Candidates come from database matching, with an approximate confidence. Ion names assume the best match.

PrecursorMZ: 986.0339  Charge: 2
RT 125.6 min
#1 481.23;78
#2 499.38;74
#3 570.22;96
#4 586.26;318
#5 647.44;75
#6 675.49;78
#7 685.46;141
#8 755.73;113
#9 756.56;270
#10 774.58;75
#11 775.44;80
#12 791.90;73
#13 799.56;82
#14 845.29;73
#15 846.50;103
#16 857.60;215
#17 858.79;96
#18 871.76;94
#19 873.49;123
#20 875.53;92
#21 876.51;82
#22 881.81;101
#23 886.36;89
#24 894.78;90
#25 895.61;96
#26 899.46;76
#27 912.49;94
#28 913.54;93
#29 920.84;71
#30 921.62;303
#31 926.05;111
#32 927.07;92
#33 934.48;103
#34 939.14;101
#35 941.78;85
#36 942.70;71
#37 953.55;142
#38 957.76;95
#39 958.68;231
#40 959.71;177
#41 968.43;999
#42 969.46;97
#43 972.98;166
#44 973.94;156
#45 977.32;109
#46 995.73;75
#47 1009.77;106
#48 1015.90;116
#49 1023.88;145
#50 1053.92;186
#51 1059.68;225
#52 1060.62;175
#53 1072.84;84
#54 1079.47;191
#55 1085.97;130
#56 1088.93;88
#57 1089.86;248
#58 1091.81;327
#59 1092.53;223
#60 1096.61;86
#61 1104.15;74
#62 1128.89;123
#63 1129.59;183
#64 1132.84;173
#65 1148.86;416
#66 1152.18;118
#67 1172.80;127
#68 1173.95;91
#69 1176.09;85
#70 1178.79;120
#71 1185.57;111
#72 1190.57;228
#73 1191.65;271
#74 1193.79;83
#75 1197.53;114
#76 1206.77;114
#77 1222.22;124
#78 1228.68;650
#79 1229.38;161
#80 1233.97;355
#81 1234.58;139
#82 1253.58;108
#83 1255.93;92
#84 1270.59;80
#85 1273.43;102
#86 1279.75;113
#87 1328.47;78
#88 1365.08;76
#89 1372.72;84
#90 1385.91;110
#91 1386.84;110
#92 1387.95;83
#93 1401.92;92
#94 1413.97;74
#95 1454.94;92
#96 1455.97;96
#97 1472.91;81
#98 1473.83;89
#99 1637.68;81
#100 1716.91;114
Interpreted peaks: 586.26: y5, 685.46: y6, 756.56: y7, 857.60: y8, 958.68: y9, 1059.68: y10, 1172.80: y11, 1401.92: y13, 1472.91: y14, 499.38: b5, 799.56: b8, 1385.91: b14, 895.61: b9-NH3, 995.73: b10-H2O, 977.32: precursor-H2O++, 858.79: y8 isotope, 959.71: y9 isotope, 1060.62: y10 isotope, 1173.95: y11 isotope, 1386.84: b14 isotope, 1473.83: y14 isotope
Proposed peptide: SVQAIAQTLTTTAVC[Carbamidomethyl]GLAR[Label:13C(6)15N(4)]
Conf.: firm
Alternative assignments: none in contention
Modified residues: carbamidomethylation on C15 and a heavy SILAC label on R19
Formula: C76[13C]6H145N21[15N]4O28S
Precursor error: +1.9 ppm
Matched intensity: 21%
Backbone bonds with an ion: 9 of 18
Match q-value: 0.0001
Protein: 2-isopropylmalate synthase (leuA, A6QIQ3)
Residues: 57-75
Protein's organism: Staphylococcus aureus

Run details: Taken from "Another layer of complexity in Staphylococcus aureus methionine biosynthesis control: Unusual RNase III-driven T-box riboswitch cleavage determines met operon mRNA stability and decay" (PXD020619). Organism: Staphylococcus aureus subsp. aureus str. Newman. Proteolysis: trypsin. Method used for fragmentation: CID. Expect fragment mass errors of up to 0.5 m/z.